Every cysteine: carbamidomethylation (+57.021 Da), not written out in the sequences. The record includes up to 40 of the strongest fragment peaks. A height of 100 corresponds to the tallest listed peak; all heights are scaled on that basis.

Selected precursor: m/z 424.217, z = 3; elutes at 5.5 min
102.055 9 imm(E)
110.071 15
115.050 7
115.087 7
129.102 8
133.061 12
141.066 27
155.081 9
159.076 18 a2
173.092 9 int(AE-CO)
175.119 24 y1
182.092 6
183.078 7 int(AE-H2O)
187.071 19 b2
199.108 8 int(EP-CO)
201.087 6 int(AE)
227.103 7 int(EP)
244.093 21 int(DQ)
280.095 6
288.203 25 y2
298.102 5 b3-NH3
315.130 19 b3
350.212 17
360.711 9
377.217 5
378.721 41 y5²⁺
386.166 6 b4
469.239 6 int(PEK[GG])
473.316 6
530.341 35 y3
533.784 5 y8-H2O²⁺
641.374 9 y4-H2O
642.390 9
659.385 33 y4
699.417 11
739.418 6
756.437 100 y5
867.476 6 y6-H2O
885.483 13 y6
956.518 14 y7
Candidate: ADQAEPEK[GG]LR (99%)
Modifications: a diglycine remnant of ubiquitin on K8
Share of listed intensity explained: 74%
Cleavages seen: 8 of 9
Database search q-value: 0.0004
Protein match: Proton-coupled zinc antiporter SLC30A1 (Slc30a1, Q60738)
Protein positions: 199-208
Protein's organism: Mus musculus
Observed mass: 1269.629 Da
Residues whose order the peaks leave open: A1-D2

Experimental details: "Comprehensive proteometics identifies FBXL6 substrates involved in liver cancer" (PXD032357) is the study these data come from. The sample under study is from Mus musculus. Conditions of this sample: material: liver tissue; health: hepatocellular carcinoma. The digestion used trypsin. Acquisition: HCD on Orbitrap Fusion.